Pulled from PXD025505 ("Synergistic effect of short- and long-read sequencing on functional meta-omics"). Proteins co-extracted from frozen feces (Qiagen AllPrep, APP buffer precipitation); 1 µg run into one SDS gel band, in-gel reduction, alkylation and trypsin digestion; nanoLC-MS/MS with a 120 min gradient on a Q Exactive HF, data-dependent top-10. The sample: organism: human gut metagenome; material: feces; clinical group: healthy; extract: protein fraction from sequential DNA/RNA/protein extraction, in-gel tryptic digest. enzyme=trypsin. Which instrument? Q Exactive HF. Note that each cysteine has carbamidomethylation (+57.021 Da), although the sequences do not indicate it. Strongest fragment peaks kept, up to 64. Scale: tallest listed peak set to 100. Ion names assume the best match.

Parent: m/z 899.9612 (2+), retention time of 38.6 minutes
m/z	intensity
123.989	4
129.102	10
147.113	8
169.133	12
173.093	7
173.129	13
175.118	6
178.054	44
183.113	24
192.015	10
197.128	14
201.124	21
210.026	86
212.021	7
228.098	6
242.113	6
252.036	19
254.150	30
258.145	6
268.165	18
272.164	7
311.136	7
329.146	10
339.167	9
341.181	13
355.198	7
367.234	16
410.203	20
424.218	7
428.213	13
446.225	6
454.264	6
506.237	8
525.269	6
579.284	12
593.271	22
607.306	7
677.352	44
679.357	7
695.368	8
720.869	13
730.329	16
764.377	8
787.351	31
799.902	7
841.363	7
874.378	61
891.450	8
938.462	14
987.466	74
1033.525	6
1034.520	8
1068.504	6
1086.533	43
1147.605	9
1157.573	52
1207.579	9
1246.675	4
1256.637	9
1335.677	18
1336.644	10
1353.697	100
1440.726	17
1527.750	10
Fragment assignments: y1-H2O 129.10, y1 147.11, int PV-CO 169.13, int TA 173.09, a2 173.13, b2-H2O 183.11, int PV 197.13, b2 201.12, b3-H2O 254.15, y2-NH3 258.15, int PVA 268.17, b3 272.16, b4-H2O 341.18, int SPVA 355.20, int PVAV 367.23, b5-H2O 428.21, b5 446.23, y4 506.24, b6-H2O 525.27, y11^2 579.28, y5 593.27, y13^2 677.35, b8-H2O 695.37, y14^2 720.87, y6 730.33, y15^2 764.38, y7 787.35, y16^2 799.90, y8 874.38, prec-NH3^2 891.45, y9 987.47, y10 1086.53, y11 1157.57, y12 1256.64, y13-H2O 1335.68, y13 1353.70, y14 1440.73, y15 1527.75
Putative IDs:
- VTASSPVAVLSGHSCAQK | 0.99
Mods: only the fixed ones | Formula: C75H127N23O26S | Error: +2.0 ppm | Bond coverage: 14 of 17 | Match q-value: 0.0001 | Order taken from the database: V1-T2, C15-Q17